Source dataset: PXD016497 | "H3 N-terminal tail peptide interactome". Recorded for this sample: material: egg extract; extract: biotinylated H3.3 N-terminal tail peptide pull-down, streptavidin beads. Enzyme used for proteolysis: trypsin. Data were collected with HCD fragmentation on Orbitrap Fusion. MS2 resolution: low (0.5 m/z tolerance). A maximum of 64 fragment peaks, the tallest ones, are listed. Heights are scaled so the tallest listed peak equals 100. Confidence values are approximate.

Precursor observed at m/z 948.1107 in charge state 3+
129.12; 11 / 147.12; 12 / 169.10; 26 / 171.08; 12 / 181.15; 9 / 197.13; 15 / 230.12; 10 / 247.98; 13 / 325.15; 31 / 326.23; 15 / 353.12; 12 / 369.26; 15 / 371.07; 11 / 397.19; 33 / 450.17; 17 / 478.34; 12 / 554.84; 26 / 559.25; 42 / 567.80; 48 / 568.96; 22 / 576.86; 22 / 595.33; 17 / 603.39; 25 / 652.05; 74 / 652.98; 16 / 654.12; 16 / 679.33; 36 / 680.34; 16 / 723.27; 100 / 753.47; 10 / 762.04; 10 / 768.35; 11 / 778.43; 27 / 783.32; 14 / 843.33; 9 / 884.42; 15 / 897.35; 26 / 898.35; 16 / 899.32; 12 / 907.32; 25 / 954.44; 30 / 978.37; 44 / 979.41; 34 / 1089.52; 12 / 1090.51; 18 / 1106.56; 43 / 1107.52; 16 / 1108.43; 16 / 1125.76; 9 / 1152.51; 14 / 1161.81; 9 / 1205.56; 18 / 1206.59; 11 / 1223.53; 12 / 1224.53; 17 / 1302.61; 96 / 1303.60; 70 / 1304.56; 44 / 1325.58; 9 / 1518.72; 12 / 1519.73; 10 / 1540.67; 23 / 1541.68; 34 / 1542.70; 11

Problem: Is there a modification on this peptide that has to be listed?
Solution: Modifications to report: none.

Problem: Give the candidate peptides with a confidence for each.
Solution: TSAHPSAMNGPTATSEPVQAEVTQSDTK 99%

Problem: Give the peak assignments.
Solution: 129.12 y1-H2O, 147.12 y1, 171.08 b2-H2O, 230.12 y2-H2O, 397.19 b4, 450.17 y4, 576.86 b12^2, 603.39 y11^2 or b13-H2O^2, 652.05 y12^2, 679.33 y6, 680.34 y6 iso1, 762.04 b16-H2O^2, 778.43 y7, 783.32 b8, 897.35 b9, 898.35 b9 iso1, 907.32 y8, 954.44 b10, 978.37 y9, 979.41 y9 iso1, 1089.52 y10-NH3, 1106.56 y10, 1107.52 y10 iso1, 1152.51 b12, 1205.56 y11, 1206.59 y11 iso1, 1223.53 b13 or y24^2, 1302.61 y12, 1303.60 y12 iso1, 1518.72 y14, 1519.73 y14 iso1, 1540.67 b16